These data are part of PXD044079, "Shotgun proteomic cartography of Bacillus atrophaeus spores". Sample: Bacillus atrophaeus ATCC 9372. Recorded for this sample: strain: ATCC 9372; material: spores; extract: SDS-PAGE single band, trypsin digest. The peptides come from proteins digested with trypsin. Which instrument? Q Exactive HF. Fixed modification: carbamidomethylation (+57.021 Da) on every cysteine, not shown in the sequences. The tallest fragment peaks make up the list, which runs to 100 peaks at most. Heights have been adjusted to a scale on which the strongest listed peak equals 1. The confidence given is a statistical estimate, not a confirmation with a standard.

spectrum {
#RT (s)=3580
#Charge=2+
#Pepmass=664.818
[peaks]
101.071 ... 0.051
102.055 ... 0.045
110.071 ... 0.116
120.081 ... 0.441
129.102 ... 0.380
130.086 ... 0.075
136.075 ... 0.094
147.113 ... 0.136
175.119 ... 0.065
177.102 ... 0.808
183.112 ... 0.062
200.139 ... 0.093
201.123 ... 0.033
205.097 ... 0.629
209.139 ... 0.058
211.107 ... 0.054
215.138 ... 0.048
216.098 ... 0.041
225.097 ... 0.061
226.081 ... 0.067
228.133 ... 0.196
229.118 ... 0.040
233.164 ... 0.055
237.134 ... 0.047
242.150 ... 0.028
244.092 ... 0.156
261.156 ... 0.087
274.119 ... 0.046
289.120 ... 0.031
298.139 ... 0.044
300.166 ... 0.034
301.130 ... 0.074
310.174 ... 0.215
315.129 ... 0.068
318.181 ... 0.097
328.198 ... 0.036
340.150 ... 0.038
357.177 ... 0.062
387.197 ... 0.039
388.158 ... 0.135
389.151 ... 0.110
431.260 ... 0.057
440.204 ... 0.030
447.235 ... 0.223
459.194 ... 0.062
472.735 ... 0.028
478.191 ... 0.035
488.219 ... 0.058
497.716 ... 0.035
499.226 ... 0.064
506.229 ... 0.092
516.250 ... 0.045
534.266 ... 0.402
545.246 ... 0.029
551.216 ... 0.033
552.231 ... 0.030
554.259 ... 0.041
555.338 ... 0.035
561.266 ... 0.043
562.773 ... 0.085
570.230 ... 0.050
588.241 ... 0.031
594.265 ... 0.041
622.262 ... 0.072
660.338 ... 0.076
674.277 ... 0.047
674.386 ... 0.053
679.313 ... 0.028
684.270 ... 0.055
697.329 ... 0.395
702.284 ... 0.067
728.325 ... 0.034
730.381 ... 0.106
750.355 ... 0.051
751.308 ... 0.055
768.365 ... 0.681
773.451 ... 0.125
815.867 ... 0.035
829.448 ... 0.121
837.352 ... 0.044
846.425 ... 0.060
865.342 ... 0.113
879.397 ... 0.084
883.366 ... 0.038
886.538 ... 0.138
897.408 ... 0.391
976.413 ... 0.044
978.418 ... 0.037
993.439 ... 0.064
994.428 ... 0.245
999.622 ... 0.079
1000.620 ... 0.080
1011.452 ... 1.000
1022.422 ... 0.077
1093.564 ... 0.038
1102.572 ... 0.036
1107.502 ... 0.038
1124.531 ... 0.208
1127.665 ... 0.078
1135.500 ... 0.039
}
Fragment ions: 147.113 -> y1 | 310.174 -> y2 | 447.235 -> y3 | 534.266 -> y4 | 697.329 -> y5 | 768.365 -> y6 | 897.408 -> y7 | 1011.452 -> y8 | 506.229 -> y8^2 | 1124.531 -> y9 | 562.773 -> y9^2 | 205.097 -> b2 | 318.181 -> b3 | 561.266 -> b5 | 129.102 -> y1-H2O | 130.086 -> y1-NH3 | 679.313 -> y5-H2O | 750.355 -> y6-H2O | 879.397 -> y7-H2O | 440.204 -> y7-H2O^2 | 993.439 -> y8-H2O | 994.428 -> y8-NH3 | 497.716 -> y8-NH3^2 | 1107.502 -> y9-NH3 | 554.259 -> y9-NH3^2 | 177.102 -> a2 | 200.139 -> internal IN-CO | 216.098 -> internal NE-CO | 225.097 -> internal SH | 226.081 -> internal NE-H2O | 228.133 -> internal IN | 244.092 -> internal NE | 301.130 -> internal HY | 315.129 -> internal NEA | 357.177 -> internal INE | 388.158 -> internal YSH | 478.191 -> internal NEAY | 102.055 -> imm. E | 110.071 -> imm. H | 120.081 -> imm. F | 136.075 -> imm. Y
Putative IDs:
1. GFINEAYSHYK	high, 99%
Modifications: none; Share of listed intensity explained: 71%; Cleavages seen: 9 of 10; Protein: Catalase (BATR1942_17545, A0ABM5M350); Measured neutral mass: 1327.621 Da; Residues the ladder does not order: G1-F2